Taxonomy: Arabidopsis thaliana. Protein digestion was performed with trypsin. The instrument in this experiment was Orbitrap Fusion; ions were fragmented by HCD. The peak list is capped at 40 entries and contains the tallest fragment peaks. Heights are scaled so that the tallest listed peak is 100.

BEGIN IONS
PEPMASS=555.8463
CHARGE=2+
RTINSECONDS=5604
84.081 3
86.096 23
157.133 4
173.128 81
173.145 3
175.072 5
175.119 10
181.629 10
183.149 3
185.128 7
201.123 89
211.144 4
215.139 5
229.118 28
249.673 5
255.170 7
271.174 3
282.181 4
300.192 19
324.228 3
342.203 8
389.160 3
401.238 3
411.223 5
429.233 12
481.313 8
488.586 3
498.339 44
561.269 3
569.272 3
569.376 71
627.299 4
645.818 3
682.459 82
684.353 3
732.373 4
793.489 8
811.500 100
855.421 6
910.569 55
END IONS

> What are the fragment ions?
mz,ion
175.119,y1 +R
498.339,y4 +PIL
569.376,y5 +A
682.459,y6 +I
811.500,y7 +E
910.569,y8 +V
201.123,b2 +SL
300.192,b3 +V
429.233,b4 +E
271.174,y2-NH3
481.313,y4-NH3
793.489,y7-H2O
282.181,b3-H2O
411.223,b4-H2O
173.128,a2
401.238,a4
157.133,internal IA-CO
183.149,internal PI-CO
185.128,internal IA
211.144,internal PI
229.118,internal VE
324.228,internal PIL
342.203,internal LVE
86.096,immonium L/I

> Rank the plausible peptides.
#1 SLVEIAPILR | 99%

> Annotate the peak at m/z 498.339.
Ion: y4. m/z: 498.339. Corresponds to the last 4 residues (PILR), charge 1+.

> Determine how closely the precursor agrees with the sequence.
The calculated m/z comes out at 555.8477, for an error of -2.5 ppm.

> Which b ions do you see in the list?
b2, b3 and b4.

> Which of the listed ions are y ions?
y1, y4, y5, y6, y7 and y8.